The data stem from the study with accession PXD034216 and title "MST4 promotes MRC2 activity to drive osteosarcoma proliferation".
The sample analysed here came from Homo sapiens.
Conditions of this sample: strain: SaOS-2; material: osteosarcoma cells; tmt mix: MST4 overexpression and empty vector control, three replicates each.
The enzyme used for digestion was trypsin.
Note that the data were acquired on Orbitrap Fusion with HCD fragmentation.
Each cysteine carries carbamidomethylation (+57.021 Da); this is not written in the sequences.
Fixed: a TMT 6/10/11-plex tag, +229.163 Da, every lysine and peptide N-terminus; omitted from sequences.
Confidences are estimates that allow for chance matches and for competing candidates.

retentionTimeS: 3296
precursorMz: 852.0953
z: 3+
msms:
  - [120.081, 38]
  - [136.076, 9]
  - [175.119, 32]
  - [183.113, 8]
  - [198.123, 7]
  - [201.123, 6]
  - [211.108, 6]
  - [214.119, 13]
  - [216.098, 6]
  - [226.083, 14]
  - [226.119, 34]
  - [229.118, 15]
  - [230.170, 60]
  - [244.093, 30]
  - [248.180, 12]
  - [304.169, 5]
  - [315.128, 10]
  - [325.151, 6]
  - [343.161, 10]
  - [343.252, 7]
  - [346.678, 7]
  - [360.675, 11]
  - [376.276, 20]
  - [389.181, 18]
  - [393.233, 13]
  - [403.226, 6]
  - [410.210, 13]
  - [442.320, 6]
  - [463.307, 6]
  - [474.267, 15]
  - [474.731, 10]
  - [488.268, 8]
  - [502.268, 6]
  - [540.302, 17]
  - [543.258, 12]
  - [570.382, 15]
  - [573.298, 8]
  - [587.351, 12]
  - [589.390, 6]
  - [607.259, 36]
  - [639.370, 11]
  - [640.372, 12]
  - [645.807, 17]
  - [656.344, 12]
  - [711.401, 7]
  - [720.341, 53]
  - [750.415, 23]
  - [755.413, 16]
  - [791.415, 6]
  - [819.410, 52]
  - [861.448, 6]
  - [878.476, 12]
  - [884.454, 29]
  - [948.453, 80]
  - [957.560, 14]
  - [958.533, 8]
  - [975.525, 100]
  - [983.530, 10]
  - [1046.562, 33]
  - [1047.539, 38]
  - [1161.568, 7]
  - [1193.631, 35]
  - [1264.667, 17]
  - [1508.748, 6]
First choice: DM[+15.9949]DLVEVNEAFAPQYLAVER
Probability: 0.99
Mods: oxidation on M2
Molecular formula: C110[13C]4H177N26[15N]O37S
Theoretical neutral mass: 2553.2624 Da
Mass error: +0.7 ppm
Bonds covered: 15 of 19
Protein: 3-ketoacyl-CoA thiolase, mitochondrial (ACAA2, P42765)
Residues: 313-332
Stretches of unproven order: D1-D3, V7-N8, V18-E19
Assigned peaks: 975.525 is y8 | 948.453 is b6 | 230.170 is intact tag | 720.341 is b4 | 819.410 is b5 | 120.081 is imm(F) | 607.259 is b3 | 1193.631 is y10 | 226.119 is int PQ | 1046.562 is y9 | 175.119 is y1 | 244.093 is int NE | 884.454 is b6-CH4SO | 750.415 is y6 | 389.181 is int PQY | 1264.667 is y11 | 755.413 is b5-CH4SO | 474.267 is y4 | 229.118 is int DL | 226.083 is int NE-H2O | 214.119 is int VN | 543.258 is b3-CH4SO | 878.476 is y7 | 656.344 is b4-CH4SO | 587.351 is y5 | 983.530 is b7-CH4SO | 343.161 is int EVN | 315.128 is int NEA | 136.076 is imm(Y) | 488.268 is y8++ | 1161.568 is b8 | 198.123 is int PQ-CO | 502.268 is int PQYL | 791.415 is a5 | 216.098 is int NE-CO | 201.123 is int DL-CO | 325.151 is int EVN-H2O | 403.226 is y3 | 861.448 is y7-NH3